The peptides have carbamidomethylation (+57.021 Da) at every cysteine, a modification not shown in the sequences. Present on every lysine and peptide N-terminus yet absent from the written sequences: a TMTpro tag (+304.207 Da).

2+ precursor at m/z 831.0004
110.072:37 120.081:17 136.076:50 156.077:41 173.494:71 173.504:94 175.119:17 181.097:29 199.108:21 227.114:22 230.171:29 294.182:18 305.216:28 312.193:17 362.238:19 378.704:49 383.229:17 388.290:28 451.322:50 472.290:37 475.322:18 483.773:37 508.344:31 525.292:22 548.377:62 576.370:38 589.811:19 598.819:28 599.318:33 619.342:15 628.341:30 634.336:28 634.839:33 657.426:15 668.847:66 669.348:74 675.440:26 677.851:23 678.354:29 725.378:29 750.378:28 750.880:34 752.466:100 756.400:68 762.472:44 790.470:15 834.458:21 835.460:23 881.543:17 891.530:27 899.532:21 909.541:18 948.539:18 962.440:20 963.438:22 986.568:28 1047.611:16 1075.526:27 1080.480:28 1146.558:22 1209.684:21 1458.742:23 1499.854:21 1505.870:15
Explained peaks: y1 = 451.322 | y2 = 508.344 | y4 = 752.466 | y5 = 899.532 | y6 = 986.568 | b1 = 362.238 | b2 = 475.322 | b3 = 576.370 | b4 = 675.440 | b5 = 762.472 | b6 = 909.541 | b4-18 = 657.426 | b6-18 = 891.530 | a3 = 548.377 | a6 = 881.543 | Imm-F = 120.081 | tag ion = 305.216
Peptide candidates:
1. GLTVSFPFGK	99%
PTMs: only the fixed ones | Elemental formula: C67[13C]14H127N13[15N]4O19 | Theoretical neutral mass: 1659.9845 Da | Precursor error: +1.0 ppm | Intensity explained: 28% | Bonds covered: 8 of 9 | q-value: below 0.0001 | Source protein: Protein RRP5 homolog (Pdcd11, Q6NS46) | Residues: 1256-1265 | Organism: Mus musculus | Measured neutral mass: 1659.986 Da | Order not shown by the fragments: P7-F8

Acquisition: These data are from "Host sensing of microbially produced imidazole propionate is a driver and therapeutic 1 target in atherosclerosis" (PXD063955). The sample was prepared from Mus musculus. The protease here was trypsin. The fragmentation method was HCD, and the measurements were made on Orbitrap Fusion.